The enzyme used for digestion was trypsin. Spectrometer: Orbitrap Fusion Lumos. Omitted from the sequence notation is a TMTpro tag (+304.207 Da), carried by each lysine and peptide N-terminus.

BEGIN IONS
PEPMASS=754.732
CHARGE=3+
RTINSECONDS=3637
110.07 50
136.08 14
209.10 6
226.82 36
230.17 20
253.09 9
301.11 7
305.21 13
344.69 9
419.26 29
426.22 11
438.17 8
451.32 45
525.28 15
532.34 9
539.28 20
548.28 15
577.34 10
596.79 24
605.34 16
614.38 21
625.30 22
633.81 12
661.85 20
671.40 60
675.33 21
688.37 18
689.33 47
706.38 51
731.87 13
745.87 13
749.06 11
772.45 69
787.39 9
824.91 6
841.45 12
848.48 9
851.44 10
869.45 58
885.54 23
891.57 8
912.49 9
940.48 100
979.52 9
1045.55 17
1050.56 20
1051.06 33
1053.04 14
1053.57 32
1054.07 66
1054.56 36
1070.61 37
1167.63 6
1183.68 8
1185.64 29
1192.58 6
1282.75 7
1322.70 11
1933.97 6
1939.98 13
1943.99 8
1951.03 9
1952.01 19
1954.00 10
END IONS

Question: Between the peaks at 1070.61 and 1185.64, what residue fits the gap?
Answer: For a gap of 115.03, the match is asparagine (N) with deamidation, with residue mass 115.03.

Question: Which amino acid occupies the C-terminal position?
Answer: It is lysine (K).

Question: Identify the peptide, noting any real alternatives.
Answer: NWTYAHN[Deamidated]GQLTGYK (0.99)

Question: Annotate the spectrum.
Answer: 110.07 (Imm-H) | 136.08 (Imm-Y) | 209.10 (int AH) | 253.09 (int HN[Deamidated]) | 301.11 (int N[Deamidated]GQ) | 305.21 (whole tag) | 419.26 (b1) | 438.17 (int HN[Deamidated]GQ) | 451.32 (y1) | 539.28 (b6²⁺) | 577.34 (a2) | 596.79 (b7²⁺) | 605.34 (b2) | 614.38 (y2) | 625.30 (b8²⁺) | 661.85 (y9²⁺) | 671.40 (y3) | 688.37 (b3-H2O) | 689.33 (b9²⁺) | 706.38 (b3) | 745.87 (b10²⁺) | 772.45 (y4) | 787.39 (b11-H2O²⁺) | 824.91 (b12²⁺) | 841.45 (a4) | 851.44 (b4-H2O) | 869.45 (b4) | 885.54 (y5) | 912.49 (a5) | 940.48 (b5) | 1070.61 (y7) | 1167.63 (y8-H2O) | 1185.64 (y8) | 1192.58 (b7) | 1322.70 (y9)

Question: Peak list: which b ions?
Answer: b1, b2, b3, b4, b5, b6, b7, b8, b9, b10 and b12.